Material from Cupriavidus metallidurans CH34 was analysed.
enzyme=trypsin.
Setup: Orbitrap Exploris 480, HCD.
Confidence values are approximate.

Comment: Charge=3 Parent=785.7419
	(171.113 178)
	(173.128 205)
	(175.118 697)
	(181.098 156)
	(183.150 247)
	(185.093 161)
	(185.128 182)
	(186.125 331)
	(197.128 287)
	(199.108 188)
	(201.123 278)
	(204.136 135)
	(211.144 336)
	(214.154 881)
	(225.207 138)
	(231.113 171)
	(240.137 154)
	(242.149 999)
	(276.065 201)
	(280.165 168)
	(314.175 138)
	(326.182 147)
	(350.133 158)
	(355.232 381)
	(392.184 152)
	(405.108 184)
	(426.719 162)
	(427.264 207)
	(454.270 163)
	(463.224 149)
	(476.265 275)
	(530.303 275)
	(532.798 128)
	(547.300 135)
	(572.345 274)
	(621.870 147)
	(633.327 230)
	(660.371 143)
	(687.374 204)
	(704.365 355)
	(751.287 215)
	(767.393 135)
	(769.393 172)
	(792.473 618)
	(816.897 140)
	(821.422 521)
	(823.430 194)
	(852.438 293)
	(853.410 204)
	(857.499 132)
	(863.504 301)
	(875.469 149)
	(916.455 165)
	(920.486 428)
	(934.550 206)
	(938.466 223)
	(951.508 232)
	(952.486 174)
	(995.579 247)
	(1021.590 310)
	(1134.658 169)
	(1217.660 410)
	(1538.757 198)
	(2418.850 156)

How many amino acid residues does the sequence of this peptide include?
It contains 21 residues.

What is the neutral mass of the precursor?
2354.204 Da. Working: subtract the proton mass 1.00728 from the m/z, then multiply by 3.

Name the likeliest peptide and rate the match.
[+57.0215]-IAIYDAIC[+57.0215]DELSAAPIQHIGK (confidence 0.90)

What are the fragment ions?
204.136 (y2) | 454.270 (y4) | 792.473 (y7) | 863.504 (y8) | 934.550 (y9) | 1021.590 (y10) | 1134.658 (y11) | 1538.757 (y14) | 171.113 (b1) | 242.149 (b2) | 355.232 (b3) | 633.327 (b5) | 704.365 (b6) | 186.125 (y2-H2O) | 214.154 (a2) | 240.137 (internal AAP) | 350.133 (internal YDA) | 392.184 (internal IYD) | 405.108 (internal C[+57.0215]DE) | 476.265 (internal PIQH)

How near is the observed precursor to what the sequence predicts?
Calculated m/z 785.7386 implies an error of +4.2 ppm.

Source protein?
RNA-binding protein, containing KH domain (Rmet_2190, Q1LLA7), residues 63 to 83.

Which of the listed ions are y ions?
y2, y4, y7, y8, y9, y10, y11 and y14.

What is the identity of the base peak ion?
The ion b2 gives the peak at m/z 242.149; it corresponds to the first 2 residues (IA), charge 1+.